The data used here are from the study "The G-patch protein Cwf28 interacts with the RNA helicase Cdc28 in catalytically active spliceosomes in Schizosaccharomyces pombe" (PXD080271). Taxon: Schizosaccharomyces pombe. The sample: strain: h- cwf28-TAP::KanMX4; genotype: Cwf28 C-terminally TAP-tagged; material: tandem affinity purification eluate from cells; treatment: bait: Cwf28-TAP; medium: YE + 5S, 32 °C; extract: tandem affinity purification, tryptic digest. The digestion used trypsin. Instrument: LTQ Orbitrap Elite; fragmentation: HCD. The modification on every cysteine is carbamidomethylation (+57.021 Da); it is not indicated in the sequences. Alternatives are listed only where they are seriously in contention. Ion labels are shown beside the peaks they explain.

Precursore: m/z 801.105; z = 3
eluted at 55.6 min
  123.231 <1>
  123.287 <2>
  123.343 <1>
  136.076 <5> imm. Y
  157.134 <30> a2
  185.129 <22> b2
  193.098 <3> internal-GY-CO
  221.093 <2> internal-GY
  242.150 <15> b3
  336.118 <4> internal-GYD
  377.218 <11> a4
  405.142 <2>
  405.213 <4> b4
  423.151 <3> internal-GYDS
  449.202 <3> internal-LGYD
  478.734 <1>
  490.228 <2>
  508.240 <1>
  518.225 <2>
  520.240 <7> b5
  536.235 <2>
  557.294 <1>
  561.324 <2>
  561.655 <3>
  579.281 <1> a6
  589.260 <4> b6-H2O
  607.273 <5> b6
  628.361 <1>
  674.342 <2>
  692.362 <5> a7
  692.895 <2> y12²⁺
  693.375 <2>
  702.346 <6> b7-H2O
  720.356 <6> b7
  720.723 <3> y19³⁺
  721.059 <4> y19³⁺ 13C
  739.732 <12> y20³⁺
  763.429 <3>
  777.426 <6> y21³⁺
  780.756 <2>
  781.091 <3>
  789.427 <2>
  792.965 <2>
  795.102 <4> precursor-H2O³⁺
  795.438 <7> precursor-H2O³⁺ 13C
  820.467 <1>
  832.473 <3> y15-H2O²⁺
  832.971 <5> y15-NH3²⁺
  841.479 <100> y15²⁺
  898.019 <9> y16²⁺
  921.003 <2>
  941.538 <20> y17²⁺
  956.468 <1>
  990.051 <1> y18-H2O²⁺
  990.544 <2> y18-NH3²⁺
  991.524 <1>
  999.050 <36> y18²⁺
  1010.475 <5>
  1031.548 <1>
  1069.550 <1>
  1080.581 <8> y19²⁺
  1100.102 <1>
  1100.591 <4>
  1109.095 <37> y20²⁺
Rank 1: ALGYDSIPTVVVAASRPERPFR [good, 90%]
Mods: none
Theoretical neutral mass: 2400.2914 Da
Explained intensity: 87%
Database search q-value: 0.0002
Source protein: Small ribosomal subunit protein eS17B (rps1702, Q9P7J6)
Precursor neutral mass: 2400.293 Da